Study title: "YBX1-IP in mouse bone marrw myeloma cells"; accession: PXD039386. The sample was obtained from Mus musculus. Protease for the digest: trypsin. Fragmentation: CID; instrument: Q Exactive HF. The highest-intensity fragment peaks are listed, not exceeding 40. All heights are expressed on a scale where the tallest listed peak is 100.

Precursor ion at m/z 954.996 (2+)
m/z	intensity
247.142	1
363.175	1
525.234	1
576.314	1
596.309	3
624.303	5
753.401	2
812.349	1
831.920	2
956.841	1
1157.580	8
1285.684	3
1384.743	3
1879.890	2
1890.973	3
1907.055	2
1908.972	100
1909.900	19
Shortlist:
  FVYDVKPGAEEQTQVAK 90%
Chemical formula: C86H133N21O28; Monoisotopic mass: 1907.9629 Da; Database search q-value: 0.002; Protein: N-terminal kinase-like protein (Scyl1, Q9EQC5); Protein's organism: Mus musculus; Measured neutral mass: 1907.977 Da; Peptide ends: one end was not made by the enzyme; Residues whose order the peaks leave open: F1-V2, Y3-D4, P7-K17
Labelled peaks:
247.142	1	b(2)
363.175	1	none
525.234	1	b(4)
576.314	1	none
596.309	3	a(5)
624.303	5	b(5)
753.401	2	none
812.349	1	none
831.920	2	y(15)^2+
956.841	1	none
1157.580	8	y(11)
1285.684	3	y(12)
1384.743	3	y(13)
1879.890	2	none
1890.973	3	none
1907.055	2	none
1908.972	100	prec
1909.900	19	none